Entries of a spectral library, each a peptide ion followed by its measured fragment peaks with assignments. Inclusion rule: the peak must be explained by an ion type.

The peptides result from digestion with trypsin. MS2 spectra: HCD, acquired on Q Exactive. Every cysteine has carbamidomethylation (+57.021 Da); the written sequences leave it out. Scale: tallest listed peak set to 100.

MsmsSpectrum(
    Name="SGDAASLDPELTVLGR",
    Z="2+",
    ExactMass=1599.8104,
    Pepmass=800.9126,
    ms2=[(173.128, 7.5, "internal SL-CO"), (175.119, 33.5, "y1"), (201.123, 12.4, "internal SL"), (215.139, 9.0, "internal LT"), (229.118, 9.7, "internal LD"), (232.140, 10.7, "y2"), (260.087, 29.4, "b3"), (313.113, 8.5, "b4-H2O"), (331.124, 17.1, "b4"), (345.225, 9.1, "y3"), (384.149, 10.9, "b5-H2O"), (402.161, 22.2, "b5"), (471.180, 8.1, "b6-H2O"), (489.193, 9.1, "b6"), (545.342, 7.5, "y5"), (584.263, 9.4, "b7-H2O"), (792.400, 7.6, "precursor-NH3++"), (884.519, 100.0, "y8"), (999.546, 47.3, "y9"), (1112.631, 21.7, "y10"), (1199.660, 46.4, "y11"), (1270.701, 15.2, "y12")]
)
Confidence: 99%

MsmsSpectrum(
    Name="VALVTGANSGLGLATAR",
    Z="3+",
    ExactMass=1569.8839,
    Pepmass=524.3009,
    ms2=[(143.118, 35.7, "a2"), (171.113, 45.1, "b2"), (175.119, 40.0, "y1"), (246.156, 12.2, "y2"), (284.197, 22.0, "b3"), (329.187, 10.2, "y3-H2O"), (347.203, 16.0, "y3"), (418.238, 52.4, "y4"), (531.329, 17.8, "y5"), (588.346, 100.0, "y6"), (701.432, 13.8, "y7"), (758.453, 19.8, "y8"), (845.480, 8.7, "y9")]
)
Confidence: 99%